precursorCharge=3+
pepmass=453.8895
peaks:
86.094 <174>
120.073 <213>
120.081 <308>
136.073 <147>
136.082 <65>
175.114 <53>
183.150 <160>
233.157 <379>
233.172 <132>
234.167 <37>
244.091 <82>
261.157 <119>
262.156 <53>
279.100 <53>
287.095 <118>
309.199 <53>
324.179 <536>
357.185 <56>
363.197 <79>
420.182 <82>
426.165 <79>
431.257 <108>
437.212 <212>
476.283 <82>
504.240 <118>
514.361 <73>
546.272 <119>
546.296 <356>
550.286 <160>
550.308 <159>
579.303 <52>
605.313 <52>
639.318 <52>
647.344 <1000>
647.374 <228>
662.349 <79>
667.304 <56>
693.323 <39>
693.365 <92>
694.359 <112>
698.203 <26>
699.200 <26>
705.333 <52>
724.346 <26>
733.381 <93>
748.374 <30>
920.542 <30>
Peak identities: y4 at 431.257, b2 +FL at 261.157, b4 +QD at 504.240, b5 +Y at 667.304, int(DGN) at 287.095, int(DYF) at 426.165, imm. L/I at 86.094, imm. F at 120.081, imm. Y at 136.073
Proposed peptides:
1. FLQDYFDGNLK - 99%
Monoisotopic mass: 1358.6507 Da
Precursor mass error: -2.9 ppm
Share of listed intensity explained: 19%
Source protein: Protein disulfide-isomerase A3 (PDIA3, P30101)
Organism: Homo sapiens

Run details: Sample origin: Homo sapiens. Experimental condition: strain: 585A1 induced pluripotent stem cell line; material: cells. Cleaved with trypsin. Measurements were performed with TripleTOF 5600 as the instrument.